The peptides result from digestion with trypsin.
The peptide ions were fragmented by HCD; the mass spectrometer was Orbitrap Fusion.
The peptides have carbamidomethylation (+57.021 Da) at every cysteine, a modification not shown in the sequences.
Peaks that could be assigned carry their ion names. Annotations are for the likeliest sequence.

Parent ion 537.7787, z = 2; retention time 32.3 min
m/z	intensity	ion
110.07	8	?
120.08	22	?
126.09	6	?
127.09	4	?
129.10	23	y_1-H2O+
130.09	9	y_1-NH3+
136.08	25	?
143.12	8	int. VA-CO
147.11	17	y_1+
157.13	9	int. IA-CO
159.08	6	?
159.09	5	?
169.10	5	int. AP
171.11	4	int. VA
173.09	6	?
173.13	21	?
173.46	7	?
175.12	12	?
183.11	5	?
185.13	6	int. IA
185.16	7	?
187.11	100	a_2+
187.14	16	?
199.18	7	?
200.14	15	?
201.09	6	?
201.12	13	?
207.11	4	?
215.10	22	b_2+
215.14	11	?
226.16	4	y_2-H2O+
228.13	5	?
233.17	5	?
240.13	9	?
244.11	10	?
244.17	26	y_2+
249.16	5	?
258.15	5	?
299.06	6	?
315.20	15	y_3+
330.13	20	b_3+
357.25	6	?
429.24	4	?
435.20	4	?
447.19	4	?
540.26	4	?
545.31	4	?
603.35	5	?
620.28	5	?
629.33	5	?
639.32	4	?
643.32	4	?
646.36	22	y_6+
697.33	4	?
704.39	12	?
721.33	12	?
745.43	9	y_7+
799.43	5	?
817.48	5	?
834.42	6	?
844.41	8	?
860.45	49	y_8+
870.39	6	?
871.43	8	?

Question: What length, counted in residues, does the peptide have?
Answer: The peptide has 10 residues.

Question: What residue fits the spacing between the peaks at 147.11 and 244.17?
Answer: A gap of 97.06 fits proline (P), residue mass 97.05.

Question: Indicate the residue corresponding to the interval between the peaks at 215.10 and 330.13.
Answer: The two peaks differ by 115.03; this matches aspartate (D), residue mass 115.03.

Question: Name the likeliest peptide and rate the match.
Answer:
1. DVDVAM[Oxidation]IAPK (99%)

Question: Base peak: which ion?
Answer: The signal at m/z 187.11 is annotated a_2+: the first 2 residues (DV), charge 1+, minus CO.

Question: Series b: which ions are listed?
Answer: b2 and b3.

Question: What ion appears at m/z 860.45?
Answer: At m/z 860.45: y_8+, corresponding to the last 8 residues (DVAMIAPK), charge 1+.

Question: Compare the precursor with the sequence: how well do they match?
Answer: The expected m/z is 537.7786, making the error +0.1 ppm.